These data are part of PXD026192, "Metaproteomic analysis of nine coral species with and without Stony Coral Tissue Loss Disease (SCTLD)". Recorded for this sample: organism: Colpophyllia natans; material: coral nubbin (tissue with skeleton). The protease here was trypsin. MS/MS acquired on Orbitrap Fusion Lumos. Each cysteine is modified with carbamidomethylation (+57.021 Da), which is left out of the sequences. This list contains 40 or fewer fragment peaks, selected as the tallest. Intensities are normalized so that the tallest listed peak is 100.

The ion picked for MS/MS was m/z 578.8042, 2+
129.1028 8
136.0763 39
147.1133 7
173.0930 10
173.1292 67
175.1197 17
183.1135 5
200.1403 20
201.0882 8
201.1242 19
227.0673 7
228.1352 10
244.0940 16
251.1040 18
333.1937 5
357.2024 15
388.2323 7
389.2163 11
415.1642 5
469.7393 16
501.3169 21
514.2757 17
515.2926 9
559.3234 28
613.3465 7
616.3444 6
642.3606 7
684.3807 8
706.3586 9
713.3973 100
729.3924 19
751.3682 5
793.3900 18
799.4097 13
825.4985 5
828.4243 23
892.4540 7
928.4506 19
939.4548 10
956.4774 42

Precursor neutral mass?
Take the m/z, subtract 1.00728, multiply what remains by 2, and you get 1155.594 Da.

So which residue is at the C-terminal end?
That is arginine (R).

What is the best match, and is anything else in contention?
TVQDPDLNVR, almost certain, 99%

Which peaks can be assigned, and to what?
a2 173.1292
y1 175.1197
b2-H2O 183.1135
VQ-CO internal 200.1403
b2 201.1242
VQ internal 228.1352
QD internal 244.0940
y6++ 357.2024
y3 388.2323
y8-H2O++ 469.7393
y4 501.3169
y5 616.3444
y6 713.3973
b7-H2O 751.3682
y7 828.4243
y8-NH3 939.4548
y8 956.4774

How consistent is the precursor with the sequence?
The calculated m/z comes out at 578.8015, for an error of +4.7 ppm.

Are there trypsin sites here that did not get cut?
Missed cleavages: none.